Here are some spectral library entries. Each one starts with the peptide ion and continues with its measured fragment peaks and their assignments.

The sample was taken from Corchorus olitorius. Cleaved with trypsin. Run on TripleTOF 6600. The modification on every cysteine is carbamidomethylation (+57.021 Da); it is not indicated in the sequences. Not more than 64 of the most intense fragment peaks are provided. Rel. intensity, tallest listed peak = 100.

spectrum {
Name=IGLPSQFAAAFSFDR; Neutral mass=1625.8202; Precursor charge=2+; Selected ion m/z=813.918
201.117(1)
226.079(1)
273.122(2) (y2-NH3)
288.209(1)
295.142(8) (PSQ-H2O internal)
313.147(22) (PSQ internal)
314.181(2)
328.197(2)
330.185(3)
355.220(2)
361.197(2)
363.164(1) (SQF internal)
384.294(1)
386.206(1)
418.223(2)
432.223(2)
432.275(2)
437.236(3)
441.207(2)
460.245(2)
483.281(4)
524.257(5) (y4)
524.308(2)
531.270(2)
533.225(2)
537.240(2)
543.274(3)
568.269(2)
602.311(2)
609.319(1)
640.249(1)
671.328(12) (y5)
672.315(6) (y12^2+)
672.367(4)
673.331(2)
713.350(2)
718.360(2)
725.349(4) (y6-NH3)
742.350(8) (y6)
743.370(2)
758.412(2)
772.416(1)
836.402(1)
854.404(1)
884.401(74) (y8)
884.456(2)
885.431(5)
885.496(2) (b9)
935.476(2)
967.547(1)
1024.618(3)
1031.497(100) (y9)
1032.483(5)
1033.375(2)
1142.555(3) (y10-NH3)
1159.504(3)
1159.568(7) (y10)
1159.629(2)
1160.526(2)
1160.603(1)
1246.581(12) (y11)
1246.685(2)
1256.521(1)
1343.647(46) (y12)
}
Chance of being right: 99%

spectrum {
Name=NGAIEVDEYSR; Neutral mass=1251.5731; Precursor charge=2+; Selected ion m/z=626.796
215.123(22) (a3)
243.114(50) (b3)
244.131(11)
262.078(11)
264.133(16)
334.160(16)
338.204(11)
340.601(16)
356.211(22)
408.196(27) (y3-NH3)
419.169(22)
419.518(12)
432.500(22)
432.842(11)
469.127(22)
535.179(11)
535.242(11)
535.635(16)
554.248(16)
554.300(11)
555.286(17)
569.210(11)
585.976(11)
669.294(22) (y5)
688.329(11)
730.445(11)
768.363(46) (y6)
810.347(11)
810.427(11)
879.377(16) (y7-H2O)
897.410(100) (y7)
899.189(5)
969.403(11)
1010.470(51) (y8)
1010.541(45)
1011.502(11)
1011.582(5)
1020.468(11)
1020.531(5)
1148.489(22)
1148.559(19)
1151.396(5)
}
Chance of being right: 99%